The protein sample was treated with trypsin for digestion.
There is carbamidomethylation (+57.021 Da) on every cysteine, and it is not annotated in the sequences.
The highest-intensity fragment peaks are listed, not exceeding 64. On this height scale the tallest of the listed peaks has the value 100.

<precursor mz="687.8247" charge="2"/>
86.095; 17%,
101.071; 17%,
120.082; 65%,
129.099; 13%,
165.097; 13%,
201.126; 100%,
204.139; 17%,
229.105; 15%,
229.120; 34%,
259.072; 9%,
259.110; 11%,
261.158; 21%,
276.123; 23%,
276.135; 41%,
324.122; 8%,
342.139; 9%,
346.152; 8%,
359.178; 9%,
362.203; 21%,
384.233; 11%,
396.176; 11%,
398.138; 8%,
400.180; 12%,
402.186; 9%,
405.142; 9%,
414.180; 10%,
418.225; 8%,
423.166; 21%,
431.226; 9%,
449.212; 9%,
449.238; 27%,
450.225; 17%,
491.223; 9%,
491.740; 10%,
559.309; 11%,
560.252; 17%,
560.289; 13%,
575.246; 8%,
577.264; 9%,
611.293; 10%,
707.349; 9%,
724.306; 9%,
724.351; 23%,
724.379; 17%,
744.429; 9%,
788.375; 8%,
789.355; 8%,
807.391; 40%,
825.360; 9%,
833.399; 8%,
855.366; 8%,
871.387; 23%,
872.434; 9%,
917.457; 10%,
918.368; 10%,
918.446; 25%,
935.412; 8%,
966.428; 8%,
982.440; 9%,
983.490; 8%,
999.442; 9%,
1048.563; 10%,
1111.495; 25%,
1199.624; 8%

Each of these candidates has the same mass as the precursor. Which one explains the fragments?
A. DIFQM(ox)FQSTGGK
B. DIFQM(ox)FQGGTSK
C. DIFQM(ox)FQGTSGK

Select A (DIFQM(ox)FQSTGGK).

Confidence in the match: 99%
Assigned peaks: imm L/I 86.095, imm Q 101.071, imm F 120.082, a2 201.126, y2 204.139, b2 229.120, y3 261.158, internal FQ 276.135, y4 362.203, internal FQM(ox) 423.166, y5-H2O 431.226, y5 449.238, y9-H2O(2+) 491.223, y6-NH3 560.252, y7-NH3 707.349, y7 724.351, y8-CH4SO 807.391, y8 871.387, y9-NH3 982.440, y9 999.442